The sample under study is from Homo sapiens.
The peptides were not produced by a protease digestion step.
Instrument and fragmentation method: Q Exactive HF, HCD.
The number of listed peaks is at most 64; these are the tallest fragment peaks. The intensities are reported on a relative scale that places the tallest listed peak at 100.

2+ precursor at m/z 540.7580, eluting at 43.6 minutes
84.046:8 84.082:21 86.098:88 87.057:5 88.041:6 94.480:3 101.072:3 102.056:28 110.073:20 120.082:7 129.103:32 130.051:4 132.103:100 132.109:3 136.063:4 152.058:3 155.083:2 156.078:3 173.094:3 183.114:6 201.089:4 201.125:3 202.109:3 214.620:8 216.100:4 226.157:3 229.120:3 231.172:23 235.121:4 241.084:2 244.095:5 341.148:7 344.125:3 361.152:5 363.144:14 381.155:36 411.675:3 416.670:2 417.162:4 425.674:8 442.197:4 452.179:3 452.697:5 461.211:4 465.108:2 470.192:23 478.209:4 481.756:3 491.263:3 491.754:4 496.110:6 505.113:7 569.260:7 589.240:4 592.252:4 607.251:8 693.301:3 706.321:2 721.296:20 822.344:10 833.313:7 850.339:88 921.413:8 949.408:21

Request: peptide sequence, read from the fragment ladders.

Precursor m/z 540.7580, charge 2+, neutral mass 1079.501 Da.

b ions read from the N-terminal end; the starting point is a proton (1.007):
b2 244.095: +243.088 = a gap that fits D + Q, or E + N, or G + W (order open)
b3 381.155: +137.060 = H
b4 478.209: +97.054 = P
b? 592.252: +114.043 = maybe N, or G + G
b? 721.296: +129.044 = E
b? 850.339: +129.043 = E
b? 949.408: +99.069 = V
(MH+ - H2O) less the final b ion: 113.09 = L/I

Putting the steps together: (243.088 Da)HP(114.043 Da)EEVL. This is not a full sequence. Any L could be I.

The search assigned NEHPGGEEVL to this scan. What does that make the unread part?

- NE: calculated 243.086, observed 243.088
- GG: calculated 114.043, observed 114.043
Whole peptide: calculated 1079.488 Da, measured 1079.501.

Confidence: near certain
Peak identities: 132.10 y1, 231.17 y2, 244.10 b2, 381.16 b3, 478.21 b4, 592.25 b6, 721.30 b7, 361.15 b7²⁺, 850.34 b8, 425.67 b8²⁺, 949.41 b9, 363.14 b3-H2O, 833.31 b8-NH3, 416.67 b8-H2O²⁺, 417.16 b8-NH3²⁺, 87.06 a1, 216.10 a2, 693.30 a7, 822.34 a8, 921.41 a9, 155.08 int PG, 201.13 int EV-CO, 229.12 int EV, 235.12 int HP, 341.15 int PGGE, 470.19 int PGGEE, 569.26 int PGGEEV, 84.05 immonium E-H2O, 86.10 immonium L/I, 102.06 immonium E, 110.07 immonium H